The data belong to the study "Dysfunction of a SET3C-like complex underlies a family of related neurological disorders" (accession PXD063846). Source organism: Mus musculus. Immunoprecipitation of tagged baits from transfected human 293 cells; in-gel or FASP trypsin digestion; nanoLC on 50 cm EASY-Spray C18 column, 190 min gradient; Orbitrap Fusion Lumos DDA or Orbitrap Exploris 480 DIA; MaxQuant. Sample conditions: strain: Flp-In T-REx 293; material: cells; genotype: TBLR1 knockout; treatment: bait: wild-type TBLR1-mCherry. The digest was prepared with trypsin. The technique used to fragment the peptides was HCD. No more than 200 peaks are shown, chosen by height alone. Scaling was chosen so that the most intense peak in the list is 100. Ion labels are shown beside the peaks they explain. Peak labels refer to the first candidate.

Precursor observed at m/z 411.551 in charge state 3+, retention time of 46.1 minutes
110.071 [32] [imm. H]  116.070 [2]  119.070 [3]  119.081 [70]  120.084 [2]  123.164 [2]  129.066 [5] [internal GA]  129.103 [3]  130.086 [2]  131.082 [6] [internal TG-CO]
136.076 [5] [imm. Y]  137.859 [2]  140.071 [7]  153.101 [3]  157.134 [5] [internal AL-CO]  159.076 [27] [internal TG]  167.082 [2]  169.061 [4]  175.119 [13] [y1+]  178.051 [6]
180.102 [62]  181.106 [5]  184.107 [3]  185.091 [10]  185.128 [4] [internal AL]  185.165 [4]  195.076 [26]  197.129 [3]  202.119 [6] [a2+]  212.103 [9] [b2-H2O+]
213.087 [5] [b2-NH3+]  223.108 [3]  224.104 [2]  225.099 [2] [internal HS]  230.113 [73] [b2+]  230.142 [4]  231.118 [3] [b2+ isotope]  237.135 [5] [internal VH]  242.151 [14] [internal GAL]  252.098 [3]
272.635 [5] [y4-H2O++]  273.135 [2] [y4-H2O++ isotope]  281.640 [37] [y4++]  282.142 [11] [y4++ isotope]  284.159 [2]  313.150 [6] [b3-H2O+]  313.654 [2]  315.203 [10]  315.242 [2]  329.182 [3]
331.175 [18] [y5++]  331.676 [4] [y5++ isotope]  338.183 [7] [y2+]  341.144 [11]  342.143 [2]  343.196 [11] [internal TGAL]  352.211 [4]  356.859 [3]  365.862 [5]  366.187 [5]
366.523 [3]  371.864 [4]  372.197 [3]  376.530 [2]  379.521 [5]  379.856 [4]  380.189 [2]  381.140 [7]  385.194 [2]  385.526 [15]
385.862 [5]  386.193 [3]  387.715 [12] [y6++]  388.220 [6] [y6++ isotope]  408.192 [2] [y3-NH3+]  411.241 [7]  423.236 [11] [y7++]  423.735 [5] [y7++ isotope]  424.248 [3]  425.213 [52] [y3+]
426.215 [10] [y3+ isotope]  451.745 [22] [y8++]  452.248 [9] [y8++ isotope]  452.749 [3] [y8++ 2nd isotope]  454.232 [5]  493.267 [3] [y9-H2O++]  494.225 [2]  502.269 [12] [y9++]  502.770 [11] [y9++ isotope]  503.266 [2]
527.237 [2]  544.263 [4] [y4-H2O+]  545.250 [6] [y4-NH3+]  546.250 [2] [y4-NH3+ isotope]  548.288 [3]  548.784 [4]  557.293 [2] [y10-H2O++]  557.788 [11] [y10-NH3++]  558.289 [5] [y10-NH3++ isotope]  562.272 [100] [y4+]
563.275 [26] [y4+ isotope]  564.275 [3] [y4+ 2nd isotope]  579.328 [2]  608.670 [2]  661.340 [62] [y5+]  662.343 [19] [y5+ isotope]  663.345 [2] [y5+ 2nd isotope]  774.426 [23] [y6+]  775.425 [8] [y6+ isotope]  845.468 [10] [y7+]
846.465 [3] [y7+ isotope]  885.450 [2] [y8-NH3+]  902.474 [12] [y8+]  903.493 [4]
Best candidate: TQTGALVHSYR
Posterior probability: 99%
Alternatives: none
Modified residues: none
Molecular formula: C53H85N17O17
Matched intensity: 68%
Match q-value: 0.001
Protein: F-box-like/WD repeat-containing protein TBL1XR1 (Tbl1xr1, Q8BHJ5)
Residues: 471-481
Organism: Mus musculus
Peptide ends: one end was not made by the enzyme
Order taken from the database: T1-Q2